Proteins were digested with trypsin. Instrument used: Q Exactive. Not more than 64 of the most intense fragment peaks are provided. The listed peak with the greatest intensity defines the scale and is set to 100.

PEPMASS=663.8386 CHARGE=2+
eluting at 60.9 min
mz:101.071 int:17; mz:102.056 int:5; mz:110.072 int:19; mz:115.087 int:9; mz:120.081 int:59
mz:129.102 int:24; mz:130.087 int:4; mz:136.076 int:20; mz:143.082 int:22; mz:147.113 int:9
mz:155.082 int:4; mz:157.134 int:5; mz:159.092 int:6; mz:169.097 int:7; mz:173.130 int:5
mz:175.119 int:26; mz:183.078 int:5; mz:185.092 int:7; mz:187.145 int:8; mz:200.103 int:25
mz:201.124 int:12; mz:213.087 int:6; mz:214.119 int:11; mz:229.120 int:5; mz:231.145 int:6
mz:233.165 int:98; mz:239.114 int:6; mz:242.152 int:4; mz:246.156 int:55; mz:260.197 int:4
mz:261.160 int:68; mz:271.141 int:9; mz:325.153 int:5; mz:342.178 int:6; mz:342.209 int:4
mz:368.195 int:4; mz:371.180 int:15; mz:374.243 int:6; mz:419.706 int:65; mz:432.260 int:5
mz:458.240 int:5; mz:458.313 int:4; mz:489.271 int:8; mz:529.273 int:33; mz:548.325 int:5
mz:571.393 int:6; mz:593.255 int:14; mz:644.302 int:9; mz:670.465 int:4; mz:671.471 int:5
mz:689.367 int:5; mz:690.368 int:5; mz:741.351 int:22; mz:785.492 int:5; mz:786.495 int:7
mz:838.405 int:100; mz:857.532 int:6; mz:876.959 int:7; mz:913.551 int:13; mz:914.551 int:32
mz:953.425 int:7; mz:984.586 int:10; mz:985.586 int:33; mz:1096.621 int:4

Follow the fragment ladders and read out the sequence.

The precursor appears at m/z 663.8386 with charge 2+; its neutral mass is 1325.663 Da.

The y-ion series, read from the C-terminus, with a start of 19.018 (water plus a proton):
y1 175.119: +156.101 = R
y2 246.156: +71.037 = A
y4 458.240: +212.084 = a gap that could be D + P
y5 529.273: +71.033 = A
y6 644.302: +115.029 = D
y7 741.351: +97.049 = P
y8 838.405: +97.054 = P
y9 953.425: +115.020 = D
Remainder from the last y ion to MH+: 373.24 = a stretch that the mass alone does not identify

From the N-terminus, the b series, with one proton (1.007) as its origin:
b2 261.160: +260.153 = a gap that could be F + L/I
b3 374.243: +113.083 = L/I
b4 489.271: +115.028 = D

Putting the steps together: (260.153 Da)LDPPDA(212.084 Da)AR. This is not a full sequence. L stands for leucine or isoleucine, which have the same mass.

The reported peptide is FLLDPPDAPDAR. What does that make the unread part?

FL accounts for the 260.153 gap (calc. 260.152).
PD accounts for the 212.084 gap (calc. 212.080).
Calculated mass 1325.662 Da; observed 1325.663 Da.

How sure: near certain, 99%
Matched peaks: 120.081 is immonium F | 169.097 is int(AP) | 175.119 is y1 | 185.092 is int(DP-CO) | 201.124 is int(LD-CO) | 213.087 is int(DP) | 229.120 is int(LD) | 233.165 is a2 | 246.156 is y2 | 261.160 is b2 | 371.180 is y7^2+ | 374.243 is b3 | 419.706 is y8^2+ | 458.240 is y4 | 489.271 is b4 | 529.273 is y5 | 593.255 is int(PPDAPD) | 644.302 is y6 | 741.351 is y7 | 838.405 is y8 | 953.425 is y9
Probable co-eluting peptide: AAAQAGADVIAVIR, 2+, precursor 663.38. Ions: 143.082 is b2 | 214.119 is b3 | 342.178 is b4 | 571.393 is y5 | 670.465 is y6 | 785.492 is y7 | 913.551 is y9 | 984.586 is y10